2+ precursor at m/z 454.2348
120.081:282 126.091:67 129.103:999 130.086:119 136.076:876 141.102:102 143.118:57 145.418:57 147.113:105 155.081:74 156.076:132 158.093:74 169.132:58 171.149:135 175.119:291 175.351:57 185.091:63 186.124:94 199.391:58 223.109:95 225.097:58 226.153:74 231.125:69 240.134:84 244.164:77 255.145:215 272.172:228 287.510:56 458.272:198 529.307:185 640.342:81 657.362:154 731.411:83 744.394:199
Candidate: YSQASVPR (very strong)
Molecular formula: C39H62N12O13 | Calculated mass: 906.4559 Da | Mass error: -1.0 ppm | Matched intensity: 47% | Bonds covered: 6 of 7 | Order taken from the database: S5-V6
Fragment matches: y1 at 175.119, y2 at 272.172, y4 at 458.272, y5 at 529.307, y6 at 657.362, y7 at 744.394, y1-NH3 at 158.093, y2-NH3 at 255.145, y6-NH3 at 640.342, a2 at 223.109, immonium Y at 136.076

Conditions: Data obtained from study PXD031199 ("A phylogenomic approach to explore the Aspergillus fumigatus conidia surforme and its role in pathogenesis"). Trypsin shaving of 1e9 conidia for 5 min at 37 C, filtered, acidified, dried; nanoLC (C18, 90 min gradient) on Q Exactive HF, Top15 DDA, positive mode. Digested with trypsin. The spectra were recorded on Q Exactive HF.